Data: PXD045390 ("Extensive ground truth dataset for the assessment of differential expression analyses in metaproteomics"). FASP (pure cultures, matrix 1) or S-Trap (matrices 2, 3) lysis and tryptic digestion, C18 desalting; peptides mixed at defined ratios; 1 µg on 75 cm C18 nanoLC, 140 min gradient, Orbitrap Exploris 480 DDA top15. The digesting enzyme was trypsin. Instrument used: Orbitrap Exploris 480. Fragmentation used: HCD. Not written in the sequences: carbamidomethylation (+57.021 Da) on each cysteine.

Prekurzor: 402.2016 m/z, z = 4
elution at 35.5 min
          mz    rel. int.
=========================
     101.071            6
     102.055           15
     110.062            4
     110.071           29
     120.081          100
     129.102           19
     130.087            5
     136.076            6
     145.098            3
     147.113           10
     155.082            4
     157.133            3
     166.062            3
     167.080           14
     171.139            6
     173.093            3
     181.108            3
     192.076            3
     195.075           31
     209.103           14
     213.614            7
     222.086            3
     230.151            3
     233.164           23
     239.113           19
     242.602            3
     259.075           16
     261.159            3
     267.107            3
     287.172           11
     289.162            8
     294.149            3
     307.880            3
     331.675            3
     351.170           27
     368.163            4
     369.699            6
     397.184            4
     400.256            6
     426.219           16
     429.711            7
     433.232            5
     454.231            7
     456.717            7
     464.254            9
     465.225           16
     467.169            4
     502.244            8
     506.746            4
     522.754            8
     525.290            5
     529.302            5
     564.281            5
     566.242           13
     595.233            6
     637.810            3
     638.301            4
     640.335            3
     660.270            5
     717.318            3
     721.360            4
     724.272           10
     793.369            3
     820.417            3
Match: FLATEHSTGHVHGGR - confident, 99%
Calculated mass: 1604.7808 Da
Share of listed intensity explained: 39%
Backbone bonds with an ion: 9 of 14
Annotated peaks: immonium E = 102.055, immonium H = 110.071, immonium F = 120.081, y4 2+ = 213.614, a2 = 233.164, b2 = 261.159, y3 = 289.162, y6 2+ = 331.675, y4 = 426.219, y9 2+ = 454.231, y10 2+ = 522.754, y5 = 525.290, y12 2+ = 637.810, y14-NH3 2+ = 721.360, y8 = 820.417